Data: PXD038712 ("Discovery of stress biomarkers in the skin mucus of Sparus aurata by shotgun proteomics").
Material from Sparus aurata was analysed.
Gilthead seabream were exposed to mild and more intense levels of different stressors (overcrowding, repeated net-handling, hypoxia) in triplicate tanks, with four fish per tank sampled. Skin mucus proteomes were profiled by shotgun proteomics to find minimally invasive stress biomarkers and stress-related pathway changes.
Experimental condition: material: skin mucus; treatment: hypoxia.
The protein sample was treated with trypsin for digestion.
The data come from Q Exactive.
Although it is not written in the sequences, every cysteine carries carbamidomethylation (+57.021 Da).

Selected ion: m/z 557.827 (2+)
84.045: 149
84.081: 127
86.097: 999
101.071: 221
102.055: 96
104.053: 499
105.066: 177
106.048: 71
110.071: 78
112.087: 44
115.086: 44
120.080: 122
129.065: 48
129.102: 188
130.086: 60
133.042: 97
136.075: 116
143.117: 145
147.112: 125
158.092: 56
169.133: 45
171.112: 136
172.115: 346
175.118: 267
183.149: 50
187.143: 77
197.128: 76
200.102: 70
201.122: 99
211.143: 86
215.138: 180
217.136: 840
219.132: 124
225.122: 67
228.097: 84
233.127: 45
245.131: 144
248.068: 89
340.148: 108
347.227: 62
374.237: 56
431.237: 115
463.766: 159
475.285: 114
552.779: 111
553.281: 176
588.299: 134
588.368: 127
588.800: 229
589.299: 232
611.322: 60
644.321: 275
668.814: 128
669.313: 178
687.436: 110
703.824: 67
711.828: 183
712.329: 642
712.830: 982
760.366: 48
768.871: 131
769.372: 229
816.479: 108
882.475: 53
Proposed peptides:
  VAQEVLTNLK (99%)
PTMs: none | Chemical formula: C49H87N13O16 | Theoretical neutral mass: 1113.6394 Da | Share of listed intensity explained: 26% | Bond coverage: 7 of 9 | Organism: Sparus aurata | Measured neutral mass: 1113.639 Da | Stretches of unproven order: V1-A2, N8-L9
Peak annotations:
- 84.045: imm(E-H2O)
- 84.081: imm(K-NH3)
- 86.097: imm(L/I)
- 101.071: imm(Q)
- 102.055: imm(E)
- 129.102: y1-H2O
- 130.086: y1-NH3
- 143.117: a2
- 147.112: y1
- 171.112: b2
- 374.237: y3
- 463.766: y8-H2O²⁺
- 475.285: y4
- 588.368: y5
- 687.436: y6
- 816.479: y7